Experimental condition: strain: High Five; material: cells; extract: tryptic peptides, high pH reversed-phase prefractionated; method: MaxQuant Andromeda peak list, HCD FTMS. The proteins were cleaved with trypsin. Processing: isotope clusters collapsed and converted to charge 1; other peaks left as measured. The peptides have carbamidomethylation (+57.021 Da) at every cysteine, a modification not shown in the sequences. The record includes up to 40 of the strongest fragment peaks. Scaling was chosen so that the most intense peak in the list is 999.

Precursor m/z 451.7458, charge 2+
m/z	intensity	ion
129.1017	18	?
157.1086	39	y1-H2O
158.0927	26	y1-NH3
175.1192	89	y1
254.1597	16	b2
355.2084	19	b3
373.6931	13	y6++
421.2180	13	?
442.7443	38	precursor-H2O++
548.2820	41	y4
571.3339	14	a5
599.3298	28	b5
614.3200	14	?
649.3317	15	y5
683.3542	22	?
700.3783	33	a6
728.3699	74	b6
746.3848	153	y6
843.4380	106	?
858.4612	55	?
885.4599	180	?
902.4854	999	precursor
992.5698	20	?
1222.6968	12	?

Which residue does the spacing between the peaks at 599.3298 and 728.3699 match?
The difference is 129.0401, which corresponds to glutamate (E), residue mass 129.0426.

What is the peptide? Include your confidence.
RPTPFER
Match probability: 99%

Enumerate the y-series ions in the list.
y1, y4, y5 and y6.

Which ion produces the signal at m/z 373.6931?
m/z 373.6931 is labelled y6++, which refers to the last 6 residues (PTPFER), charge 2+.

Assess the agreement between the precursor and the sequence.
Compared with the calculated m/z (451.7458), the error amounts to +0.1 ppm.

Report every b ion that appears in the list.
b2, b3, b5 and b6.